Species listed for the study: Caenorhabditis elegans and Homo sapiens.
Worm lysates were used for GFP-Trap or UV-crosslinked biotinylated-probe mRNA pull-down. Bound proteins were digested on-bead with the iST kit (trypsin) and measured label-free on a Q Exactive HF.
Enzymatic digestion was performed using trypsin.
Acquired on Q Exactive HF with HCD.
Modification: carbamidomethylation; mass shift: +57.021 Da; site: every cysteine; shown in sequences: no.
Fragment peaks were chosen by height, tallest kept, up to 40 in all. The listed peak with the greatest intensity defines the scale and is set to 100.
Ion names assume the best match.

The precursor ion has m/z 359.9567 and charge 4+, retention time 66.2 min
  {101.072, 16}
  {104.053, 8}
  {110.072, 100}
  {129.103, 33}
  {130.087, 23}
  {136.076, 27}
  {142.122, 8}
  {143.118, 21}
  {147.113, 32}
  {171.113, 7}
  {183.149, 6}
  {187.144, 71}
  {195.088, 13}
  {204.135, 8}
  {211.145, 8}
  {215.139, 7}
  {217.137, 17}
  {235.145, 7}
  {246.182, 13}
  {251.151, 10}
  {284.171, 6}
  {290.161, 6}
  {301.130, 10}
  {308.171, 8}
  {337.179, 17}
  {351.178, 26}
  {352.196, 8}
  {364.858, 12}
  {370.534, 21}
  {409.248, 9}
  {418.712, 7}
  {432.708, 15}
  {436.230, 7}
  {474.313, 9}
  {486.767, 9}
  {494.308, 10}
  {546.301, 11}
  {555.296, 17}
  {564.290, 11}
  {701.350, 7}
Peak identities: {"101.072": "imm Q", "110.072": "imm H", "129.103": "y1-H2O", "130.087": "y1-NH3", "136.076": "imm Y", "143.118": "internal GL-CO", "147.113": "y1", "171.113": "internal GL", "187.144": "a2", "195.088": "internal HG", "215.139": "b2", "246.182": "y2", "251.151": "internal LH", "301.130": "internal HY", "308.171": "internal LHG", "352.196": "internal TLH", "370.534": "y9 3+", "409.248": "y3", "436.230": "internal HGLQ", "486.767": "y8 2+", "546.301": "y4", "555.296": "y9 2+"}
Best candidate: LTLHGLQQHYVK
Certainty: almost certain
Theoretical neutral mass: 1435.7936 Da; Bonds covered: 7 of 11; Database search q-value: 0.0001; Source protein: Spliceosome RNA helicase DDX39B homolog (hel-1, Q18212)